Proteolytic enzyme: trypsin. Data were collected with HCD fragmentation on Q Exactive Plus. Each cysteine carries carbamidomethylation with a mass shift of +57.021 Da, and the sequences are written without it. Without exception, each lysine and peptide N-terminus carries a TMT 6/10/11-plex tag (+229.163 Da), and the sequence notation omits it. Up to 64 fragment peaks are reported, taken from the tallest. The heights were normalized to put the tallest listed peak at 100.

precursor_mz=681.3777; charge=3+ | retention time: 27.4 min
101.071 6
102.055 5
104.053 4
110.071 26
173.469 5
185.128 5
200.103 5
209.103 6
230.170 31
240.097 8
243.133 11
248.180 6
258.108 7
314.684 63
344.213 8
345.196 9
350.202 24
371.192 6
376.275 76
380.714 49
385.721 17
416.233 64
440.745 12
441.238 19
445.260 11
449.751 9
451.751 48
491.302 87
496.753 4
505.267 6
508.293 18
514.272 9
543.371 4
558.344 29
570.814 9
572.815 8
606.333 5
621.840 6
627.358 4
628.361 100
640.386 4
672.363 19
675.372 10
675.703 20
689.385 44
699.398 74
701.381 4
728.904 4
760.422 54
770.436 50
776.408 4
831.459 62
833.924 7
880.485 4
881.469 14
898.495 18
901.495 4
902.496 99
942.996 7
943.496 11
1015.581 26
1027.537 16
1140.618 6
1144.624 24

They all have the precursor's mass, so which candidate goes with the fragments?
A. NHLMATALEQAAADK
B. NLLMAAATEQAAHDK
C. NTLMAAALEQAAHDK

NTLMAAALEQAAHDK, choice C. Match counts for b and y ions: 5 for A, 17 for B and 26 for C.

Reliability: 0.90
Identified fragments: y1 at 376.28, y2 at 491.30, y3 at 628.36, y3++ at 314.68, y4 at 699.40, y4++ at 350.20, y5 at 770.44, y5++ at 385.72, y6 at 898.50, y6++ at 449.75, y7 at 1027.54, y7++ at 514.27, y8 at 1140.62, y8++ at 570.81, y9++ at 606.33, b1 at 344.21, b2 at 445.26, b3 at 558.34, b4 at 689.39, b5 at 760.42, b6 at 831.46, b7 at 902.50, b8 at 1015.58, b9 at 1144.62, b13++ at 776.41, b14++ at 833.92, y6-H2O at 880.49, y6-NH3 at 881.47, y6-H2O++ at 440.75, y6-NH3++ at 441.24, y7-H2O++ at 505.27, b4-NH3 at 672.36, precursor-H2O+++ at 675.37, precursor-NH3+++ at 675.70, internal AL at 185.13, internal QA at 200.10, internal AH at 209.10, internal EQ-H2O at 240.10, internal LE at 243.13, internal EQ at 258.11, internal LEQ at 371.19, imm Q at 101.07, imm E at 102.06, imm M at 104.05, imm H at 110.07, tag ion at 230.17